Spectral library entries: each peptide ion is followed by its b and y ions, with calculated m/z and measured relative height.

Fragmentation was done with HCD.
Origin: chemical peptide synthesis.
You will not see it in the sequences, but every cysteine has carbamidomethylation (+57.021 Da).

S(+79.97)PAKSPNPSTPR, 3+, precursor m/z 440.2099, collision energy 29
175.119	7	y(1)+
272.172	6	y(2)+
279.156	57	y(5)++
373.219	22	y(3)+
384.704	3	y(7)++
428.220	7	y(8)++
460.251	27	y(4)+
492.267	10	y(9)++
527.786	13	y(10)++
557.304	100	y(5)+
576.312	18	y(11)++
671.347	4	y(6)+
762.318	3	b(7)+
768.400	24	y(7)+
855.432	12	y(8)+

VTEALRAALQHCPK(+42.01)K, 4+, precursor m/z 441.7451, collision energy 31
147.113	19	y(1)+
201.123	16	b(2)+
287.655	2	y(4)++
317.218	18	y(2)+
356.184	33	y(5)++
414.271	100	y(3)+
420.213	2	y(6)++
455.259	2	y(11)+++
476.755	4	y(7)++
478.938	13	y(12)+++
521.952	40	y(13)+++
547.792	2	y(9)++
555.635	82	y(14)+++
574.302	58	y(4)+
625.843	2	y(10)++
682.385	8	y(11)++
711.361	42	y(5)+
717.904	56	y(12)++
782.425	15	y(13)++
839.419	7	y(6)+
952.503	2	y(7)+

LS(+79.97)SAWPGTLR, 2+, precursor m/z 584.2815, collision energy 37
175.119	12	y(1)+
272.166	4	y(5)++
281.090	2	b(2)+
288.203	2	y(2)+
389.251	1	y(3)+
439.159	1	b(4)+
446.272	5	y(4)+
543.325	100	y(5)+
729.404	20	y(6)+
800.441	8	y(7)+
887.473	9	y(8)+

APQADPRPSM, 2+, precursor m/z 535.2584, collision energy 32
150.058	2	y(1)+
169.097	6	b(2)+
297.156	6	b(3)+
334.143	3	y(3)+
368.193	2	b(4)+
460.733	1	b(9)++
483.220	7	b(5)+
499.740	23	y(9)++
587.297	100	y(5)+
702.324	3	y(6)+
773.361	8	y(7)+
901.420	12	y(8)+

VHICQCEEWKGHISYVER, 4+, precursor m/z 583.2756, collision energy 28
175.119	12	y(1)+
237.135	77	b(2)+
304.162	5	y(2)+
319.658	9	b(5)++
350.219	21	b(3)+
383.708	7	y(6)++
399.673	2	b(6)++
403.230	14	y(3)+
425.560	9	y(10)+++
464.194	2	b(7)++
480.749	9	y(8)++
510.249	2	b(4)+
522.231	12	b(12)+++
544.796	16	y(9)++
559.926	9	b(13)+++
564.931	5	y(13)+++
566.293	47	y(4)+
588.936	21	b(14)+++
637.836	33	y(10)++
653.325	100	y(5)+
660.961	56	y(15)+++
698.656	70	y(16)+++
702.357	26	y(11)++
744.342	16	y(17)+++
766.409	16	y(6)+
766.878	23	y(12)++
782.843	63	b(12)++
846.894	23	y(13)++
910.923	16	y(14)++
927.381	5	b(7)+
960.490	14	y(8)+
990.938	12	y(15)++
1056.424	9	b(8)+

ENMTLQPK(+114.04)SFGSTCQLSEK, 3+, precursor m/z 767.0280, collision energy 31
147.113	7	y(1)+
244.093	24	b(2)+
276.155	3	y(2)+
363.187	12	y(3)+
375.133	4	b(3)+
476.181	4	b(4)+
476.271	5	y(4)+
505.235	1	y(9)++
589.265	3	b(5)+
604.330	4	y(5)+
717.324	4	b(6)+
717.838	1	b(12)++
743.354	4	y(12)++
764.361	7	y(6)+
768.362	1	b(13)++
791.880	100	y(13)++
855.909	2	y(14)++
865.408	6	y(7)+
952.440	8	y(8)+
962.975	3	y(16)++
1009.462	24	y(9)+
1156.530	9	y(10)+
1243.562	19	y(11)+
1582.753	8	y(13)+

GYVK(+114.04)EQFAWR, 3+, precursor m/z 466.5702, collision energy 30
175.119	32	y(1)+
216.621	2	y(3)++
221.092	54	b(2)+
281.653	1	b(4)++
290.156	4	y(4)++
320.160	9	b(3)+
346.174	3	b(5)++
361.198	56	y(2)+
410.203	1	b(6)++
432.235	100	y(3)+
539.775	37	y(7)++
562.298	8	b(4)+
579.304	92	y(4)+
589.309	27	y(8)++
691.341	12	b(5)+
707.362	36	y(5)+
819.400	18	b(6)+
836.405	52	y(6)+
1078.543	3	y(7)+

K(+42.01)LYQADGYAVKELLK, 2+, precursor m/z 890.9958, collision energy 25
147.113	16	y(1)+
260.197	20	y(2)+
284.197	76	b(2)+
373.281	15	y(3)+
447.260	61	b(3)+
502.324	20	y(4)+
575.319	25	b(4)+
630.419	24	y(5)+
646.356	25	b(5)+
667.869	5	y(12)++
704.859	26	b(12)++
729.487	12	y(6)+
749.401	100	y(13)++
761.383	54	b(6)+
800.524	23	y(7)+
805.943	21	y(14)++
817.943	12	b(14)++
818.404	8	b(7)+
963.587	5	y(8)+
981.468	9	b(8)+
1020.609	68	y(9)+
1052.505	10	b(9)+
1135.636	63	y(10)+
1151.573	17	b(10)+
1206.673	69	y(11)+
1334.731	53	y(12)+
1408.711	11	b(12)+
1497.795	75	y(13)+
1521.795	18	b(13)+
1610.879	4	y(14)+
1634.879	14	b(14)+

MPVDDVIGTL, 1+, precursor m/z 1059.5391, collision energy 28
229.101	3	b(2)+
233.150	1	y(2)+
290.171	2	y(3)+
328.169	12	b(3)+
403.255	3	y(4)+
443.196	17	b(4)+
558.223	45	b(5)+
657.291	100	b(6)+
770.375	47	b(7)+
827.397	10	b(8)+
928.444	11	b(9)+

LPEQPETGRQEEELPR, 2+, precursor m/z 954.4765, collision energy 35
175.119	40	y(1)+
211.144	20	b(2)+
272.172	60	y(2)+
340.187	30	b(3)+
385.256	70	y(3)+
468.245	30	b(4)+
514.298	40	y(4)+
607.810	40	y(10)++
643.341	30	y(5)+
720.857	40	y(12)++
762.352	10	b(13)++
784.887	100	y(13)++
849.408	20	y(14)++
897.935	40	y(15)++
900.442	20	y(7)+
1265.612	10	b(11)+
1394.655	10	b(12)+
1523.697	30	b(13)+

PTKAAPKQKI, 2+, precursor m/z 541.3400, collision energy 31
199.108	25	b(2)+
260.197	37	y(2)+
327.203	30	b(3)+
398.240	19	b(4)+
442.290	54	y(8)++
469.277	28	b(5)+
475.793	100	b(9)++
492.814	37	y(9)++
613.403	83	y(5)+
684.440	34	y(6)+
755.477	44	y(7)+
883.572	32	y(8)+
984.620	17	y(9)+